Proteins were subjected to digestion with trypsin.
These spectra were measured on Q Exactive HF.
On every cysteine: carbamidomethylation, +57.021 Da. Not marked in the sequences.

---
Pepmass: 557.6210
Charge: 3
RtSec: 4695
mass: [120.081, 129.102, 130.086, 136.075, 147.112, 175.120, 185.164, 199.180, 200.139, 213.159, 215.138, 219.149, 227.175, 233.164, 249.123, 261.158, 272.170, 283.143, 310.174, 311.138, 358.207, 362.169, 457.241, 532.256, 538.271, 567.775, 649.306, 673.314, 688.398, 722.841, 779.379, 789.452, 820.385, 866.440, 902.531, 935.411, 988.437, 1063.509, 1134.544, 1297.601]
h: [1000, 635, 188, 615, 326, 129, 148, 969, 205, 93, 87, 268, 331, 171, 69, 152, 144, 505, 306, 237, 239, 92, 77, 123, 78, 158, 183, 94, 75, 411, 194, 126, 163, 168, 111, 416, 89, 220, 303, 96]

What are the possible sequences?
ILFYAKDFDTFYK (0.99)

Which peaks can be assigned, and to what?
imm F: 120.081
y1-H2O: 129.102
y1-NH3: 130.086
imm Y: 136.075
y1: 147.112
a2: 199.180
AK internal: 200.139
b2: 227.175
LF-CO internal: 233.164
TF internal: 249.123
LF internal: 261.158
FY-CO internal: 283.143
y2: 310.174
FY internal: 311.138
y3: 457.241
y8 2+: 532.256
y9 2+: 567.775
y10 2+: 649.306
y5: 673.314
y11 2+: 722.841
y12 2+: 779.379
y6: 820.385
y7: 935.411
y8: 1063.509
y9: 1134.544
y10: 1297.601

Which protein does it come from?
Uncharacterized protein (100118565, A0A7M6UW47), residues 113 to 125.

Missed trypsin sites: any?
Yes: after K6 (1 in all).

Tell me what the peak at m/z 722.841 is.
The peak at m/z 722.841 comes from y11 2+, that is, the last 11 residues (FYAKDFDTFYK), charge 2+.